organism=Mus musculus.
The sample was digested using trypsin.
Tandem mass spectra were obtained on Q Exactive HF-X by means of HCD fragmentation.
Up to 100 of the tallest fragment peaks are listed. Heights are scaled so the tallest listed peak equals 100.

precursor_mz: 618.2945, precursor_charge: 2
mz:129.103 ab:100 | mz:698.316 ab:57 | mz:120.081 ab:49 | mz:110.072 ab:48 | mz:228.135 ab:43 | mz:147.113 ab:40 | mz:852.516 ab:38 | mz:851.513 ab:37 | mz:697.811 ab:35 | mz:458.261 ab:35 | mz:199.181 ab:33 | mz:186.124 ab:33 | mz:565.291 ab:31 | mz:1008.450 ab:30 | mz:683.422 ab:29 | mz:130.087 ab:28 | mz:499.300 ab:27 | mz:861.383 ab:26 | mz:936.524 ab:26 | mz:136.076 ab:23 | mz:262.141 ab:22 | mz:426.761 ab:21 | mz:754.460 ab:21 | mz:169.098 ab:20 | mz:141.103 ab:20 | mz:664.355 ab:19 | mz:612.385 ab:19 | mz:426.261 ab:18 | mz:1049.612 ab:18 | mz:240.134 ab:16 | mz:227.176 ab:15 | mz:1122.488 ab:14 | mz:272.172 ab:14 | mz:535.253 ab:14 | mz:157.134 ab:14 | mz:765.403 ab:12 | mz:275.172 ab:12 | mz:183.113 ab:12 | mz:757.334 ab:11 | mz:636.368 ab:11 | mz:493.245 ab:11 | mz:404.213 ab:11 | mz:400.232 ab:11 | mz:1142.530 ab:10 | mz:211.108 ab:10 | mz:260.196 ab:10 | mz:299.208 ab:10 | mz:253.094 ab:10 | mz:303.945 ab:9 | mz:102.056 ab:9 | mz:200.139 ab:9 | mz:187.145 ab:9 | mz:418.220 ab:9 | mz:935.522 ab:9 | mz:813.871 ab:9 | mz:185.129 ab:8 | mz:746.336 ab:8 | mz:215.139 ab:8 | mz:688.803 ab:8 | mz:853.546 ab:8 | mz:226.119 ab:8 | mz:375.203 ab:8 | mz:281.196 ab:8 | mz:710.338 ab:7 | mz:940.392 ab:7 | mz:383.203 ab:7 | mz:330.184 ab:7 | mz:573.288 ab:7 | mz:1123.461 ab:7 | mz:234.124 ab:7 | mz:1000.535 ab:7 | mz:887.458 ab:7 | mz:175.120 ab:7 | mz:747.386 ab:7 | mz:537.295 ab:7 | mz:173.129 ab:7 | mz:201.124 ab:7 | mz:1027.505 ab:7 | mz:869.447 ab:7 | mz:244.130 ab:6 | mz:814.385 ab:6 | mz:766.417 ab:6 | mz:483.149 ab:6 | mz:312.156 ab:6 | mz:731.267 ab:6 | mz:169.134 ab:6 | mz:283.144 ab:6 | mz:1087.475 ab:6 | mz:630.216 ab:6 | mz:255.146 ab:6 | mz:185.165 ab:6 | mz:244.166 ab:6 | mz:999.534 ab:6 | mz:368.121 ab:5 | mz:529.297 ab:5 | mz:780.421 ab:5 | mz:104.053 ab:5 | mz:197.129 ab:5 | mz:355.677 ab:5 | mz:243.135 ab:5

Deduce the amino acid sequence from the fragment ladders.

The precursor, m/z 618.2945 with charge state 2+, has neutral mass 1234.574 Da.

y series (read from the C-terminus; start 19.018, water plus a proton):
y1 147.113: +128.095 = K
y? 275.172: +128.059 = a mass that would fit Q, or A + G
y? 404.213: +129.041 = E
y? 535.253: +131.040 = M
y? 698.316: +163.063 = Y
y? 861.383: +163.067 = Y
y? 1008.450: +147.067 = F
y? 1122.488: +114.038 = N
Step from the last y ion to MH+: 113.09 = L/I

Stepping through the b ions from the N-terminus, beginning from a proton (1.007):
b2 228.135: +227.128 = a mass that would fit A + R, or L/I + N, or Q + V
b3 375.203: +147.068 = F

Sequence with mass gaps: LNFYYME{128.059}K. Mass does not tell L from I, so L stands for either.

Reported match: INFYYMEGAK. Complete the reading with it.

128.059 = GA (calculated 128.059)
Its calculated mass is 1234.569 Da, and the precursor gives 1234.574.

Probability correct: 99%
Peak assignments: y1-H2O (129.103) | y6 (698.316) | immonium F (120.081) | b2 (228.135) | y1 (147.113) | y8 (1008.450) | y1-NH3 (130.087) | y7 (861.383) | immonium Y (136.076) | y9 (1122.488) | y5 (535.253) | y3 (275.172) | y4 (404.213) | b2-NH3 (211.108) | immonium E (102.056) | a2 (200.139) | b3 (375.203) | y2-NH3 (201.124) | immonium M (104.053)